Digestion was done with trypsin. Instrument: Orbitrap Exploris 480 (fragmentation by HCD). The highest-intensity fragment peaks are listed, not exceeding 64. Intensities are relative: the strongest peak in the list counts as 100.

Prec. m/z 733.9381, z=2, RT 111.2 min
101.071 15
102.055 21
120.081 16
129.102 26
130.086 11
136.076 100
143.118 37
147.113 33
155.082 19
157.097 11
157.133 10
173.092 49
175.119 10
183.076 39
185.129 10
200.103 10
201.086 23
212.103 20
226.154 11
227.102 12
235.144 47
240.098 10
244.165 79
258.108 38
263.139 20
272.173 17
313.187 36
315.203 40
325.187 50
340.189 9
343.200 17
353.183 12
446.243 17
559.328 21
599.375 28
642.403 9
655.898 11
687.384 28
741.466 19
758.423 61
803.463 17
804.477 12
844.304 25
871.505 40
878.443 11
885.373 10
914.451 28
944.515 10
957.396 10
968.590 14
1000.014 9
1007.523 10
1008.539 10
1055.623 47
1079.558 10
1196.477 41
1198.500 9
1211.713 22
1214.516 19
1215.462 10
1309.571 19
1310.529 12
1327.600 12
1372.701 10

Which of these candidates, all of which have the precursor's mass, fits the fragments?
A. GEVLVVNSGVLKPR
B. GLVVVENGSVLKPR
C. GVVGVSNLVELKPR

Pick C, GVVGVSNLVELKPR.

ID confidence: 0.99
Ions assigned:
mz,ion
175.119,y1+
272.173,y2+
642.403,y5+
741.466,y6+
968.590,y8+
1055.623,y9+
1211.713,y11+
655.898,y12++
157.097,b2+
313.187,b4+
129.102,a2+
102.055,immonium E